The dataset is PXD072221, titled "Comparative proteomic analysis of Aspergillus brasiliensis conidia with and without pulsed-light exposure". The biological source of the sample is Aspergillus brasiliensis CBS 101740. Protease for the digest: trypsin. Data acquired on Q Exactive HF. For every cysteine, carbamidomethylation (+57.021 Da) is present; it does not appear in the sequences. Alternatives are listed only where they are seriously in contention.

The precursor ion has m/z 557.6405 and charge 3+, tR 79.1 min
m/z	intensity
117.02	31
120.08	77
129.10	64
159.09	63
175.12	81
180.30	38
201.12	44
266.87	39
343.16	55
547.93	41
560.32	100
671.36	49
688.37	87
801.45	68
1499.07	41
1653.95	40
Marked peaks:
| m/z | ion |
|---|---|
| 175.12 | y1 |
| 560.32 | y5 |
| 688.37 | y6 |
| 801.45 | y7 |
| 343.16 | b3 |
Putative peptide: INDIIDSVLQTGVQR [probable]
Molecular formula: C71H123N21O25
Calculated monoisotopic mass: 1669.8999 Da
Error: -0.1 ppm
Cleavages seen: 5 of 14
Protein: Cytoskeleton assembly control protein Sla2 (ASPBRDRAFT_61705, A0A1L9V320)
Position in protein: 634-648
Taxon: Aspergillus brasiliensis
Order taken from the database: I1-D3, I4-V8, T11-Q14